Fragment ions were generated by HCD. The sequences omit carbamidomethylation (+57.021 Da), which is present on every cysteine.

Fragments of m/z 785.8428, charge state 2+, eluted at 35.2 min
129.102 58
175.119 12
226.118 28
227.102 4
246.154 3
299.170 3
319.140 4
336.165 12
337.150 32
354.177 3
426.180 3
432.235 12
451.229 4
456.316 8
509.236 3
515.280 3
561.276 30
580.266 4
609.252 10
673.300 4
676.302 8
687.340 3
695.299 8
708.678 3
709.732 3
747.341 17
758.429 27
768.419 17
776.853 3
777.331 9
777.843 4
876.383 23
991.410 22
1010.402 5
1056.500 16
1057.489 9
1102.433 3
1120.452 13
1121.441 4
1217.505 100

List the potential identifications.
[Gln->pyro-Glu]-QNKPEDEADEWAR (99%)

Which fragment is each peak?
y1	175.119
y2	246.154
y3	432.235
y4	561.276
y5	676.302
y6	747.341
y7	876.383
y8	991.410
y9	1120.452
y10	1217.505
y10++	609.252
y11++	673.300
b3	354.177
b4	451.229
b5	580.266
b6	695.299
b9	1010.402
y9-H2O	1102.433
b3-H2O	336.165
b3-NH3	337.150
b10-H2O	1121.441
prec-NH3++	777.331
internal-PE	227.102

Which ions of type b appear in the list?
b3, b4, b5, b6 and b9.

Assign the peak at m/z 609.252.
The peak at m/z 609.252 is the ion y10++, which here means the last 10 residues (PEDEADEWAR), charge 2+.